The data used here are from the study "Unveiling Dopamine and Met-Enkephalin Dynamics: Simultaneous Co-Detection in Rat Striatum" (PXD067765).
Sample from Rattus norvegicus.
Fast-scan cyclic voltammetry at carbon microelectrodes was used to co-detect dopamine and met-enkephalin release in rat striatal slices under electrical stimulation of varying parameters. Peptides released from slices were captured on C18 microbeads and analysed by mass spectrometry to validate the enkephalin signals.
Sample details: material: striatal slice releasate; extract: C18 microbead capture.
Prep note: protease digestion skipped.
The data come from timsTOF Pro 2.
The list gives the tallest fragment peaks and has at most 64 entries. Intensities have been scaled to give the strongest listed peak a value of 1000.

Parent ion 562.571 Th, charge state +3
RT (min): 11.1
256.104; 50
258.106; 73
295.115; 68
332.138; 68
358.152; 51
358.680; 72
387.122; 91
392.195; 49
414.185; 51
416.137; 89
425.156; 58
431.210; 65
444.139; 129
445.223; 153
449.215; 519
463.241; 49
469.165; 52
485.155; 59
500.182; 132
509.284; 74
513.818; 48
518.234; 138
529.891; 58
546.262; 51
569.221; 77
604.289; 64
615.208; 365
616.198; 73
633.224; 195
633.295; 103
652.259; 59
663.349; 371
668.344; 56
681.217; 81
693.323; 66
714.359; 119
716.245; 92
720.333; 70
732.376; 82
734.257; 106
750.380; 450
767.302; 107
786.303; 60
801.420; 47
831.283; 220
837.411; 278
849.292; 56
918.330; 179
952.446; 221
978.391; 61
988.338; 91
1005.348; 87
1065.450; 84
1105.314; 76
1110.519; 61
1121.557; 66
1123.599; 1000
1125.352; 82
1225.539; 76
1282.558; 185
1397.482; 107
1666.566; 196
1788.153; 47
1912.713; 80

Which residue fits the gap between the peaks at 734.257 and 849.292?
The gap is 115.035, which matches aspartate (D), residue mass 115.027.

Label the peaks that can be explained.
449.215 = y4 | 750.380 = y7 | 663.349 = y6 | 615.208 = b6-H2O | 837.411 = y8 | 952.446 = y9 | 831.283 = b8-H2O | 633.224 = b6 | 1282.558 = y13 | 918.330 = b9-H2O | 445.223 = internal-LGHH | 518.234 = y10-H2O²⁺ | 500.182 = b5-H2O | 444.139 = b4-NH3 | 734.257 = b7 | 716.245 = b7-H2O | 387.122 = b3-NH3 | 1005.348 = b10-H2O | 732.376 = y7-H2O | 569.221 = b6-CH4SO | 1225.539 = y12 | 616.198 = b6-NH3 | 332.138 = internal-GHH | 431.210 = y4-H2O | 849.292 = b8 | 392.195 = y3

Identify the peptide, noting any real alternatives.
QM[Oxidation]QGGDTDSSTLGHHV
Confidence: near certain